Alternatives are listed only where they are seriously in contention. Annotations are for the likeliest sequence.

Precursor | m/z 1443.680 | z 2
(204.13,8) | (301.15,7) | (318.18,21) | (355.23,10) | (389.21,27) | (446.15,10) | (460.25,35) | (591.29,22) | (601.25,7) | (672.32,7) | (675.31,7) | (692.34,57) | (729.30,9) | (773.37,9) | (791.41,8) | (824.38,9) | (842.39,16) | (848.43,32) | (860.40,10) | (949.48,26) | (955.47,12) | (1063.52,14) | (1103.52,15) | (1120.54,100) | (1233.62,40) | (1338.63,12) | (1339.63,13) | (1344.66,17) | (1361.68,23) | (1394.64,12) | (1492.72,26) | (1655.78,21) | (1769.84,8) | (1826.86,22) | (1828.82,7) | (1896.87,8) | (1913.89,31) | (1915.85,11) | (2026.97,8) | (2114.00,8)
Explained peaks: y2 at 204.13, y3 at 318.18, y4 at 389.21, y5 at 460.25, y6 at 591.29, y7 at 692.34, y8 at 791.41, y9 at 848.43, y10 at 949.48, y11 at 1063.52, y12 at 1120.54, y13 at 1233.62, y14 at 1361.68, y15 at 1492.72, y16 at 1655.78, y17 at 1769.84, y18 at 1826.86, y19 at 1913.89, y20 at 2026.97, y21 at 2114.00, b3 at 355.23, b6 at 672.32, b7 at 773.37, b8 at 860.40, b13 at 1394.64, y3-NH3 at 301.15, y7-NH3 at 675.31, y12-NH3 at 1103.52, y14-NH3 at 1344.66, y19-NH3 at 1896.87, b8-H2O at 842.39, b9-H2O at 955.47, int. QSDD at 446.15
Top hit: IIQSDDTSLSGNYMQIGNTGVTMAANGK - 99%
Modifications: none; Chemical formula: C119H196N34O45S2; Calculated mass: 2885.3535 Da; Matched intensity: 91%; Backbone bonds with an ion: 22 of 27; Protein's organism: Segatella baroniae; Order taken from the database: I1-Q3, S4-D6, G27-K28

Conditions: In terms of species, the sample is from Segatella baroniae B14. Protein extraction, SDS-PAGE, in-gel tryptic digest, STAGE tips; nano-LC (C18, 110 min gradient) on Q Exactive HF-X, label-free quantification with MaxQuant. Conditions of this sample: strain: B14; material: cells; medium: M2-B. The digest was prepared with trypsin. Fragmented by HCD.